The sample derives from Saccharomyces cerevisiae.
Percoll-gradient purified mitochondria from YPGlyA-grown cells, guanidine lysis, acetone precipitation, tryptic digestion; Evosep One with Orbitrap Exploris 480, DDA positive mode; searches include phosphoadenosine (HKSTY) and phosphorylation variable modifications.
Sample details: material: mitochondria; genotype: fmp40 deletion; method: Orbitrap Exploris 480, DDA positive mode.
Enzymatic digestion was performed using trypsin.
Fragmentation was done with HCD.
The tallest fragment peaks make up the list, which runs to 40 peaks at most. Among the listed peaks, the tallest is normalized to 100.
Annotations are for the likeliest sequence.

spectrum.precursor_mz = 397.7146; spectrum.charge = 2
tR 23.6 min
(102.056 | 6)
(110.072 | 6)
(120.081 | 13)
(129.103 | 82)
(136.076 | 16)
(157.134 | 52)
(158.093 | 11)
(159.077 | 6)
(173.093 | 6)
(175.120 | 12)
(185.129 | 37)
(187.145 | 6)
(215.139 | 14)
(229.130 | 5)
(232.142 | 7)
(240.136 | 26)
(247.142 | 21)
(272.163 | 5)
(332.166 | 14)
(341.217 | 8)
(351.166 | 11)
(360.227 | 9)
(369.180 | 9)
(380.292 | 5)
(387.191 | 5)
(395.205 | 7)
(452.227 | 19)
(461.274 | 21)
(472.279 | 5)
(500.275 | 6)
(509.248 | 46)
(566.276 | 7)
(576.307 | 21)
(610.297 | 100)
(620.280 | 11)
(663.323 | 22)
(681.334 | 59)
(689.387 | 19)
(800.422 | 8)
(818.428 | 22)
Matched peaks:
y1: 175.120
y2: 232.142
y3: 395.205
y4: 452.227
y5: 509.248
y6: 610.297
y7: 681.334
b2: 185.129
y1-NH3: 158.093
y7-H2O: 663.323
y7-H2O++: 332.166
a2: 157.134
int(TG): 159.077
int(AT): 173.093
immonium Y: 136.076
Best hit: IATGGYGR [99%]
Calculated monoisotopic mass: 793.4083 Da
Precursor error: +8.0 ppm
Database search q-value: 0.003
Cleavage: one end was not made by the enzyme
Order not fixed by the main ion series: none